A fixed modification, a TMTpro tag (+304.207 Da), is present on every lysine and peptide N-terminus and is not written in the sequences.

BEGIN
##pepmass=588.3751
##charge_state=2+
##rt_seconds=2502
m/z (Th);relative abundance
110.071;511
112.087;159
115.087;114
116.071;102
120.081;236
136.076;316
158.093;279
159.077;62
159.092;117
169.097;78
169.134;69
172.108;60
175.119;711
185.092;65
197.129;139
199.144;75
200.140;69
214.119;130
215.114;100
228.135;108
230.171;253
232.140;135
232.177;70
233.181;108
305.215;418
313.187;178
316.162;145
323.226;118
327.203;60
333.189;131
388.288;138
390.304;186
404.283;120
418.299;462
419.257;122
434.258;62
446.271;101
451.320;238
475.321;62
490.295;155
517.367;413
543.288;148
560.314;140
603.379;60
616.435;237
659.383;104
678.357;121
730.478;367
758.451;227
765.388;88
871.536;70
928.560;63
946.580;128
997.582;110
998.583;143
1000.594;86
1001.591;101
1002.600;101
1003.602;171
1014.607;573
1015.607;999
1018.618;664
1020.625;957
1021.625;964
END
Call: IVVNLTGR (high)
PTMs: only the fixed ones | Molecular formula: C46[13C]7H95N13[15N]2O14 | Matched intensity: 34% | Bonds covered: 7 of 7 | Species: Homo sapiens | Neutral mass: 1174.736 Da
Assignments: 112.087 [imm(R-NH3)], 158.093 [y1-NH3], 175.119 [y1], 215.114 [y2-NH3], 232.140 [y2], 305.215 [cleaved tag], 313.187 [int VVN], 316.162 [y3-NH3], 327.203 [int VNL], 333.189 [y3], 390.304 [a1], 418.299 [b1], 446.271 [y4], 517.367 [b2], 543.288 [y5-NH3], 560.314 [y5], 616.435 [b3], 659.383 [y6], 730.478 [b4], 758.451 [y7]

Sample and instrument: Species of origin: Homo sapiens. Experimental condition: strain: LNCaP; material: nuclear lysate. Digestion was done with trypsin. Which instrument and fragmentation? Orbitrap Exploris 480 and HCD.